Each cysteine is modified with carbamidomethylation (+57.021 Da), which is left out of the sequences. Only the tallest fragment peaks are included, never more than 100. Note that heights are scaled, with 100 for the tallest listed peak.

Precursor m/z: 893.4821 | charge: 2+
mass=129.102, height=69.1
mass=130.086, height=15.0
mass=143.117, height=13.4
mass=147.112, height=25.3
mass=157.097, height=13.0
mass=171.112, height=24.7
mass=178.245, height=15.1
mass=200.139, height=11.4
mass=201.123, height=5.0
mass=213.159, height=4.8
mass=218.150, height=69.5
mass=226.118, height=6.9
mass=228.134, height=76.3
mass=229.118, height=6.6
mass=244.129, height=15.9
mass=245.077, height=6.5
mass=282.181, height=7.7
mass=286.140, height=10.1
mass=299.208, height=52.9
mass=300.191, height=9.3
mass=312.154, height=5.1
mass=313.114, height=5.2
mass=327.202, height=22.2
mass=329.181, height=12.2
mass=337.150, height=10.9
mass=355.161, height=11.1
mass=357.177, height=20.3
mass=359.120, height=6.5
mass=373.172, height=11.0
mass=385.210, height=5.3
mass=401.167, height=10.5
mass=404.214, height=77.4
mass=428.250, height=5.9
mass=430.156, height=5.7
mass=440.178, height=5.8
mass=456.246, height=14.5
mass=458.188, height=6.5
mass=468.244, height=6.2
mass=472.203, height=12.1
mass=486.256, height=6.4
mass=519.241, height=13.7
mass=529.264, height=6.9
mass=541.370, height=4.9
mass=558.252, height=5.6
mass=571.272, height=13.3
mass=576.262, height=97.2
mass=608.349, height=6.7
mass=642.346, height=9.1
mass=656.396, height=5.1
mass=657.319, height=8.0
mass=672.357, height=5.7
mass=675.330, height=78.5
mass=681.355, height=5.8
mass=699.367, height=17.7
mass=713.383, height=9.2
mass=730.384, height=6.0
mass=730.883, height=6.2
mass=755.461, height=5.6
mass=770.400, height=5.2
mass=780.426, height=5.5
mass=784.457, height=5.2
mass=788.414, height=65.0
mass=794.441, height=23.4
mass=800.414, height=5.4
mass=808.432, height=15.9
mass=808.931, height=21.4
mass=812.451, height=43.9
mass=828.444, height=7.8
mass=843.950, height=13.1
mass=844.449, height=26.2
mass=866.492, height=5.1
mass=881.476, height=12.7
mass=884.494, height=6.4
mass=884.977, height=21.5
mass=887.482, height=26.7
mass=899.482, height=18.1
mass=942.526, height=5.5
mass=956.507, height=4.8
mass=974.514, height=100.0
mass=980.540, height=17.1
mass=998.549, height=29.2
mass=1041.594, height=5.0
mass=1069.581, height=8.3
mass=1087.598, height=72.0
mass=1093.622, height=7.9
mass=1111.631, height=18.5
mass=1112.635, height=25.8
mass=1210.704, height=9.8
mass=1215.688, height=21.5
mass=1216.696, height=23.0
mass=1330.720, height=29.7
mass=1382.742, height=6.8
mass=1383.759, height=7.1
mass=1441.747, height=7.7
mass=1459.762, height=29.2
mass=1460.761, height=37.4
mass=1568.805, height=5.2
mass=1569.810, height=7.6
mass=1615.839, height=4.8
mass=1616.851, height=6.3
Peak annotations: {"974.514": "y10", "576.262": "y6", "675.330": "y7", "404.214": "y4", "228.134": "b3", "1087.598": "y11", "218.150": "y2", "129.102": "y1-H2O", "788.414": "y8", "299.208": "a4", "812.451": "b8", "1460.761": "y14 M+1", "1330.720": "y13", "998.549": "b10", "1459.762": "y14", "887.482": "y9", "844.449": "y17++ M+1", "147.112": "y1", "171.112": "b2", "794.441": "b8-H2O", "1216.696": "y12 M+1", "327.202": "b4", "884.977": "precursor-NH3++", "1215.688": "y12", "808.931": "y16++ M+1", "357.177": "internal AGVE", "1111.631": "b11", "899.482": "b9", "699.367": "b7", "980.540": "b10-H2O", "808.432": "y16++", "244.129": "internal DK", "130.086": "y1-NH3", "456.246": "b5", "519.241": "y5", "143.117": "a2", "571.272": "b6", "843.950": "y17++", "157.097": "internal GV", "881.476": "b9-H2O", "329.181": "y3-H2O", "200.139": "a3", "355.161": "internal EDK-H2O", "373.172": "internal EDK", "401.167": "internal GVED", "286.140": "internal GVE", "1210.704": "b12", "300.191": "internal LSV", "1069.581": "y11-H2O", "657.319": "y7-H2O", "1093.622": "b11-H2O", "282.181": "internal LSV-H2O", "1441.747": "y14-H2O", "1569.810": "b16 M+1", "1382.742": "b14", "608.349": "y12++", "229.118": "internal VE", "359.120": "internal GDGE", "245.077": "internal ED", "486.256": "internal EDKL", "1616.851": "y16 M+1", "730.883": "y14++ M+1", "730.384": "y14++", "428.250": "a5", "681.355": "b7-H2O", "558.252": "y6-H2O", "385.210": "internal IVGD", "770.400": "y8-H2O", "1568.805": "b16", "784.457": "a8", "201.123": "y2-NH3", "1615.839": "y16", "956.507": "y10-H2O", "213.159": "internal VI"}
Best match: VAGVEDKLSVIVGDGEAK
Conf.: high, 99%
PTMs: none | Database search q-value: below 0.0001 | Observed mass: 1784.950 Da | Order not shown by the fragments: G15-E16

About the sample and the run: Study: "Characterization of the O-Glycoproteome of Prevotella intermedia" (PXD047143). The sample was prepared from Prevotella intermedia ATCC 25611 = DSM 20706. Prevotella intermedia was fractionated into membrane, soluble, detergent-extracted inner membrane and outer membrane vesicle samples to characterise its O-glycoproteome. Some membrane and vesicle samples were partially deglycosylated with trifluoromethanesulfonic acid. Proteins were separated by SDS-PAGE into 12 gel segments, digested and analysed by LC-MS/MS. Sample details: strain: ATCC 25611. The digesting enzyme was trypsin. Spectrometer: Orbitrap Fusion Lumos.